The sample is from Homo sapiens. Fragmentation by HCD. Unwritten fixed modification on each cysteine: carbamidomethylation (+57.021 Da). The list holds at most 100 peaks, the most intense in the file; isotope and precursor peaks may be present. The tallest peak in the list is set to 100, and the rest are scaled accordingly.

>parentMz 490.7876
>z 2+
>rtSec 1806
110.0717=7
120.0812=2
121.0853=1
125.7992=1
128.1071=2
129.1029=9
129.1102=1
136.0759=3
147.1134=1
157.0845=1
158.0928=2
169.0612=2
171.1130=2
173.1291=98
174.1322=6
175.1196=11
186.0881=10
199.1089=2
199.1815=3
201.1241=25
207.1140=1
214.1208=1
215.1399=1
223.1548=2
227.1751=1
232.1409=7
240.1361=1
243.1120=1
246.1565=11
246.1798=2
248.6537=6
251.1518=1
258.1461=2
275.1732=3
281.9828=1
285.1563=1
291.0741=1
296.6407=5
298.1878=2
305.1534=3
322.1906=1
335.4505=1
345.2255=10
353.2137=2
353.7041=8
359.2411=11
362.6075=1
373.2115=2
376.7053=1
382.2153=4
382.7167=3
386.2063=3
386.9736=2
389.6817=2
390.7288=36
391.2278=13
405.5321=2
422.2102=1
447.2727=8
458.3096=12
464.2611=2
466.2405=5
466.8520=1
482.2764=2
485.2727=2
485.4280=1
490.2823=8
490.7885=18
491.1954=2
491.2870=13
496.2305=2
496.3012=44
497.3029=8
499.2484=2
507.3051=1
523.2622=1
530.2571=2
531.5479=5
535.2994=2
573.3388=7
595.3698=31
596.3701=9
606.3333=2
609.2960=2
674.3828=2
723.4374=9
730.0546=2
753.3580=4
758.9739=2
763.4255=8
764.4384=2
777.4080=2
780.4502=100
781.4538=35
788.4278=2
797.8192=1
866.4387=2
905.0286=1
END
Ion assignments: y1 +R (175.1196); y2 +A (246.1565); y3 +L (359.2411); y4 +H (496.3012); y4++ (248.6537); y5 +V (595.3698); y5++ (298.1878); y7 +GQ (780.4502); y7++ (390.7288); y8++ +I (447.2727); b2 +SI (201.1241); b3 +G (258.1461); b4 +Q (386.2063); b5 +V (485.2727); y1-NH3 (158.0928); y6-NH3++ (353.7041); y7-NH3 (763.4255); y7-NH3++ (382.2153); b3-H2O (240.1361); a2 (173.1291); p-NH3++ (482.2764); p++ (490.7885); int IG (171.1130); int GQ (186.0881); int HL-CO (223.1548); int HL (251.1518); int GQV (285.1563); int HLA (322.1906); imm(H) (110.0717); a2 isotope (174.1322); y7-NH3++ isotope (382.7167); y7++ isotope (391.2278); p++ isotope (491.2870); y4 isotope (497.3029); y5 isotope (596.3701); y7 isotope (781.4538)
ID: SIGQVHLAR - 0.99
Modifications: none
Formula: C42H73N15O12
Error: +4.4 ppm
Cleavages seen: 8 of 8
Source protein: Atypical kinase COQ8A, mitochondrial (COQ8A, Q8NI60)
Position in protein: 340-348
Protein's organism: Homo sapiens
Observed mass: 979.561 Da
Residues whose order the peaks leave open: none